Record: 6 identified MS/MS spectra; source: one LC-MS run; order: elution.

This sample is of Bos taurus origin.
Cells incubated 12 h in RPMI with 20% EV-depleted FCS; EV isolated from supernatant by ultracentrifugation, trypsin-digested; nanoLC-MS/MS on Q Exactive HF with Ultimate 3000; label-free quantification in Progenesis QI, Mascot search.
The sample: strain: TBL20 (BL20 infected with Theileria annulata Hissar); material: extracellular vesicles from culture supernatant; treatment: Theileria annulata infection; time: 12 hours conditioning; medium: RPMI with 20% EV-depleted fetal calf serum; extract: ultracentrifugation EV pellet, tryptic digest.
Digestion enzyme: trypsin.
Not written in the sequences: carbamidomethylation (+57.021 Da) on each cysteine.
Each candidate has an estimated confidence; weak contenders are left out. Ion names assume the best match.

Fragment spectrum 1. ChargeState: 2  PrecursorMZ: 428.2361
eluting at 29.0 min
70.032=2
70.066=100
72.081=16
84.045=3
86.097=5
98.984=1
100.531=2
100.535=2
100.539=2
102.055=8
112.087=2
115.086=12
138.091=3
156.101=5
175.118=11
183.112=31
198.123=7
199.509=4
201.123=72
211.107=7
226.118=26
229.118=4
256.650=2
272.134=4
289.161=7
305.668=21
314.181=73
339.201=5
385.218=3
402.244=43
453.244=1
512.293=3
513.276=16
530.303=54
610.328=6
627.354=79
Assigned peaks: imm. P at 70.066, y5+ at 627.354, y5++ at 314.181, a2+ at 201.123, y4+ at 530.303, y3+ at 402.244, internal-PQ at 226.118, y5-NH3++ at 305.668, imm. V at 72.081, y4-NH3+ at 513.276, y1+ at 175.118, a1+ at 102.055, internal-PQ-CO at 198.123, b2-H2O+ at 211.107, y2+ at 289.161, y5-NH3+ at 610.328, internal-PQL at 339.201, imm. L/I at 86.097, b2+ at 229.118, y2-NH3+ at 272.134, y4-H2O+ at 512.293, y3-NH3+ at 385.218, imm. E-H2O at 84.045, imm. R-NH3 at 112.087, internal-PQLN at 453.244
First choice: EVPQLNR
Probability correct: 0.99
Could also be: none in contention
Calculated monoisotopic mass: 854.4610 Da | Taxon: Bos taurus

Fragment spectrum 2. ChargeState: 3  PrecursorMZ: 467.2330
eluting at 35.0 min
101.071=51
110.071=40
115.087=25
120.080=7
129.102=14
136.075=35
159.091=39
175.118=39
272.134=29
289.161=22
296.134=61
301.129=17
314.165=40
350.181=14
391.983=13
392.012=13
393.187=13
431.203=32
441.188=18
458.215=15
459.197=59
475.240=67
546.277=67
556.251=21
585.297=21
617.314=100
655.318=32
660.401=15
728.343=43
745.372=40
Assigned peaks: y5+ at 617.314, y3+ at 475.240, y4+ at 546.277, b3+ at 296.134, b4+ at 459.197, imm. Q at 101.071, y6-NH3+ at 728.343, imm. H at 110.071, y6+ at 745.372, y1+ at 175.118, imm. W at 159.091, imm. Y at 136.075, b6+ at 655.318, a4+ at 431.203, y2-NH3+ at 272.134, y2+ at 289.161, b5+ at 556.251, b4-H2O+ at 441.188, internal-HY at 301.129, y3-NH3+ at 458.215
First choice: TGHYPVQAAWNR
Probability correct: 0.99
Could also be: none in contention
Calculated monoisotopic mass: 1398.6793 Da | Taxon: Bos taurus

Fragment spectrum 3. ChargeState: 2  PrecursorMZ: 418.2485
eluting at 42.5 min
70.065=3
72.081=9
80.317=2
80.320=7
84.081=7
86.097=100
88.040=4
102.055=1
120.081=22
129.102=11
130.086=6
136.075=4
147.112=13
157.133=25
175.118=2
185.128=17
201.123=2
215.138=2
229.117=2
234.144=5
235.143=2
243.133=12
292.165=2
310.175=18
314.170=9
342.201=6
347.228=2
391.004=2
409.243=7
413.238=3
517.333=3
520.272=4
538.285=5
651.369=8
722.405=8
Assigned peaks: imm. L/I at 86.097, a2+ at 157.133, y2+ at 310.175, b2+ at 185.128, y1+ at 147.112, internal-LE at 243.133, y1-H2O+ at 129.102, imm. V at 72.081, internal-ALE at 314.170, y5+ at 651.369, y6+ at 722.405, y3+ at 409.243, imm. K-NH3 at 84.081, y1-NH3+ at 130.086, internal-LEV at 342.201, y4+ at 538.285, y4-H2O+ at 520.272, imm. Y at 136.075, internal-ALEV at 413.238, internal-EV-CO at 201.123, internal-LE-CO at 215.138, internal-EV at 229.117, y2-H2O+ at 292.165, imm. E at 102.055
First choice: LALEVYK
Probability correct: 0.99
Could also be: none in contention
Calculated monoisotopic mass: 834.4851 Da

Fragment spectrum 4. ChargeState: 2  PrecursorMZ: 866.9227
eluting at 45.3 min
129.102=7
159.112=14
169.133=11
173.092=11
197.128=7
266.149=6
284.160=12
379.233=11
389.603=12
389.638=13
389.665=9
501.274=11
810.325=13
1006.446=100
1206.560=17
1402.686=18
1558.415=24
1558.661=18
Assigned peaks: y9+ at 1006.446, y13+ at 1402.686, y11+ at 1206.560, y7+ at 810.325, internal-PVS at 284.160, b2+ at 173.092, internal-PV-CO at 169.133, y1-H2O+ at 129.102, internal-PV at 197.128, internal-PVS-H2O at 266.149
First choice: TAGTPVSIPVCDDSSVK
Probability correct: 0.90
Could also be: none in contention
Calculated monoisotopic mass: 1731.8349 Da | Taxon: Bos taurus

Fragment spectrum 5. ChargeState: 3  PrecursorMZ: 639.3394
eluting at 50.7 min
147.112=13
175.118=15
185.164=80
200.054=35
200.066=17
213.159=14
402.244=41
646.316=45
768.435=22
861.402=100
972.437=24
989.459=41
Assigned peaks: y7+ at 861.402, a2+ at 185.164, y5+ at 646.316, y3+ at 402.244, y8+ at 989.459, y8-NH3+ at 972.437, y1+ at 175.118, b2+ at 213.159
First choice: VLSGTAALTIQSQEDNLR
Probability correct: 0.90
Could also be: none in contention
Calculated monoisotopic mass: 1915.0011 Da | Taxon: Bos taurus

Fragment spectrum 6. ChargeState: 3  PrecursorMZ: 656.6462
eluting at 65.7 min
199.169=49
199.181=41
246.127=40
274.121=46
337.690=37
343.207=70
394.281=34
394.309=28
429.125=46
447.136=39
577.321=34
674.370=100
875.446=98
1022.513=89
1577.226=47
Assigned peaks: y6+ at 674.370, y9+ at 875.446, y10+ at 1022.513, y3+ at 343.207, internal-LC at 274.121, b4-H2O+ at 429.125, internal-LC-CO at 246.127, b4+ at 447.136, y6++ at 337.690, y5+ at 577.321
First choice: DDDTLLCLFGGSPPHPAR
Probability correct: 0.90
Could also be: none in contention
Calculated monoisotopic mass: 1966.9207 Da | Taxon: Bos taurus